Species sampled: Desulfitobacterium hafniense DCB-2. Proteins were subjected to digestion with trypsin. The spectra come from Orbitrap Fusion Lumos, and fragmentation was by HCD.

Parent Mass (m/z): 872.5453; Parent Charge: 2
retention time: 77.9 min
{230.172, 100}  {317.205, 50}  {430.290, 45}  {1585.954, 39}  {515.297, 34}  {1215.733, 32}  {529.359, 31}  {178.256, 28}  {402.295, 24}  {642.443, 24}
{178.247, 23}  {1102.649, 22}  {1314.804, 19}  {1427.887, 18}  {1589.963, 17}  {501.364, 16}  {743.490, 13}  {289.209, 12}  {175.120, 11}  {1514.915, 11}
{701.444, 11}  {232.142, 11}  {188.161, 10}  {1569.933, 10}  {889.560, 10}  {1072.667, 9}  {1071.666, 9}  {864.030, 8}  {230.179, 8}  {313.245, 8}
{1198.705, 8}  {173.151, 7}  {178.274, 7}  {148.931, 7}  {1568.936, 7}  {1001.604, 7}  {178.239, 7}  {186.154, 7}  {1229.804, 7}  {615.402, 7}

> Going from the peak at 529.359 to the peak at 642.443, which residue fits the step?
The observed gap, 113.084, agrees with the residue mass of leucine or isoleucine (L/I), 113.084.

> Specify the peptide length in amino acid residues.
Its length is 12 residues.

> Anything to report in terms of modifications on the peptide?
Yes, report a TMT 6/10/11-plex tag on the N-terminus and a TMT 6/10/11-plex tag on K7.

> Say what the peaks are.
175.120 (y(1) +R); 232.142 (y(2) +G); 515.297 (y(5) +PSV); 1001.604 (y(7) +EK[TMT6plex]); 1102.649 (y(8) +T); 1215.733 (y(9) +L); 1314.804 (y(10) +V); 1427.887 (y(11) +L); 317.205 (b(1) +[TMT6plex]-S); 430.290 (b(2) +L); 529.359 (b(3) +V); 642.443 (b(4) +L); 743.490 (b(5) +T); 1229.804 (b(7) +EK[TMT6plex]); 615.402 (b(7)(2+)); 1198.705 (y(9)-NH3); 289.209 (a(1)); 402.295 (a(2)); 501.364 (a(3)); 864.030 (parent-NH3(2+)); 701.444 (LTEK[TMT6plex] internal); 230.172 (cleaved tag)

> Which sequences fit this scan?
1. [TMT6plex]-SLVLTEK[TMT6plex]PSVGR 99%

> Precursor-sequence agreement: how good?
From the calculated m/z, 872.5403, an error of +5.7 ppm follows.

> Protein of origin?
DNA topoisomerase 3 (topB, B8FZ29), residues 4 to 15.

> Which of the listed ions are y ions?
y1, y2, y5, y7, y8, y9, y10 and y11.